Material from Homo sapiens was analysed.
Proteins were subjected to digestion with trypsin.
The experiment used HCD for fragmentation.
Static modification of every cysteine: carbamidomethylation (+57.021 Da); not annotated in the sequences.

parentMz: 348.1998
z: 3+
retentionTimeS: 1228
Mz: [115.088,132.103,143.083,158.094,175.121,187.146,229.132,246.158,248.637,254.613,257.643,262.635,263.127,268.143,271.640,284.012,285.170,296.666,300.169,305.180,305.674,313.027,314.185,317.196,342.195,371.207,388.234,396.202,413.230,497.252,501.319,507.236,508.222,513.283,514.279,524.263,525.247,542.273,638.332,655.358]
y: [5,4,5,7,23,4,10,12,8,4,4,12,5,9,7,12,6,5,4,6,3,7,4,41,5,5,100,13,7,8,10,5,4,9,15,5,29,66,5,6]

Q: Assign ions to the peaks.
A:
mz,ion
175.121,y1 +R
246.158,y2 +A
317.196,y3 +A
388.234,y4 +A
501.319,y5 +I
285.170,b2 +QR
413.230,b3 +Q
542.273,b4 +E
271.640,b4^2
655.358,b5 +I
158.094,y1-NH3
229.132,y2-NH3
300.169,y3-NH3
371.207,y4-NH3
268.143,b2-NH3
396.202,b3-NH3
524.263,b4-H2O
525.247,b4-NH3
262.635,b4-H2O^2
263.127,b4-NH3^2
638.332,b5-NH3
514.279,a4
342.195,parent-H2O^3
115.088,int(AA-CO)
143.083,int(AA)

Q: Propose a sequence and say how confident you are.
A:
#1 QRQEIAAAR | near certain, 99%

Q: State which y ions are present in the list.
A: y1, y2, y3, y4 and y5.

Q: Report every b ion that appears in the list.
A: b2, b3, b4 and b5.

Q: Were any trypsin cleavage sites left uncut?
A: The count is 1, after R2.

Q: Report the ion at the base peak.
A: The ion at m/z 388.234 is y4, corresponding to the last 4 residues (AAAR), charge 1+.